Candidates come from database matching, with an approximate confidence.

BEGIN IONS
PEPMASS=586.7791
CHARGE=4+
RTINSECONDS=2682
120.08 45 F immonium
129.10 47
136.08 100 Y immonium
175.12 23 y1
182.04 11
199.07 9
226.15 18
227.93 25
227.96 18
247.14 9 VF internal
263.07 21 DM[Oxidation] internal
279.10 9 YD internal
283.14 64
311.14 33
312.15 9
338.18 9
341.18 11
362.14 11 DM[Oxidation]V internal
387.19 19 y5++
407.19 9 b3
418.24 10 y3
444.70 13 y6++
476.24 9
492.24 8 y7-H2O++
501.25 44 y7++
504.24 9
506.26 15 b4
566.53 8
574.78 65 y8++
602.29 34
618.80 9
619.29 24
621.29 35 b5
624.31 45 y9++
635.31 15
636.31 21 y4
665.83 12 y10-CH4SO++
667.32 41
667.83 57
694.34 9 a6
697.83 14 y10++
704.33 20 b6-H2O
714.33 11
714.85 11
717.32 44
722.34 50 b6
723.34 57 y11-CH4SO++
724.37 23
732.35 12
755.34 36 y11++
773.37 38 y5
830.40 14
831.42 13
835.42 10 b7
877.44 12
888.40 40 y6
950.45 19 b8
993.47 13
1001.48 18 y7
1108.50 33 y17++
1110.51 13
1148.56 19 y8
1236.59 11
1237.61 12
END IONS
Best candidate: KYDVDTLDM[Oxidation]VFLDHW[Dioxidation]KDR
Confidence: fairly high, 90%
Modified residues: oxidation on M9 and dioxidation on W15 | Formula: C104H154N26O34S | Theoretical neutral mass: 2343.0841 Da | Precursor mass error: +1.3 ppm | Matched intensity: 57% | Residues the ladder does not order: Y2-D3, K16-D17

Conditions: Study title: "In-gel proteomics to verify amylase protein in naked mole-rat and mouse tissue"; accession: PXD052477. The study covers Mus musculus and Heterocephalus glaber. Recorded for this sample: extract: in-gel tryptic digest. Digestion enzyme: trypsin. Spectra were acquired by HCD fragmentation; the instrument was Orbitrap Exploris 480.